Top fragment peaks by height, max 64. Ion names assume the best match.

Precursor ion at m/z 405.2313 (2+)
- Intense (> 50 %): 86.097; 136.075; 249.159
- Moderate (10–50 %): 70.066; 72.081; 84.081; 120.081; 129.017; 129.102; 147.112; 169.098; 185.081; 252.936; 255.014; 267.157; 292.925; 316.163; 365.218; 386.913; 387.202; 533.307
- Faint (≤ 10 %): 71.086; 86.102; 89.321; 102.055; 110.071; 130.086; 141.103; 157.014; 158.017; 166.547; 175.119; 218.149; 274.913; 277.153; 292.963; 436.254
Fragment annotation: y(1) +K 147.112, y(2) +A 218.149, y(3) +F 365.218, y(4) +A 436.254, y(5) +P 533.307, y(5)(2+) 267.157, b(2) +YI 277.153, y(1)-H2O 129.102, y(1)-NH3 130.086, a(2) 249.159, PA-CO internal 141.103, PA internal 169.098, PAF internal 316.163, PAFA internal 387.202, P immonium 70.066, K-NH3 immonium 84.081, L/I immonium 86.097, F immonium 120.081, Y immonium 136.075
Peptide matches:
1. YIPAFAK | 99%
Modifications: none
Molecular formula: C41H60N8O9
Monoisotopic mass: 808.4483 Da
Bonds covered: 5 of 6
Protein match: Ribulose-phosphate 3-epimerase (rpe, A0ABN3Z9S5)
Location: 74-80
Precursor neutral mass: 808.448 Da

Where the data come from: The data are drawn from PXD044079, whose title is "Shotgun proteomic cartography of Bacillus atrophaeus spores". The sample analysed here came from Bacillus atrophaeus ATCC 9372. Recorded for this sample: strain: ATCC 9372; material: spores; extract: SDS-PAGE single band, trypsin digest. The proteins were cleaved with trypsin. Spectrometer: Q Exactive HF.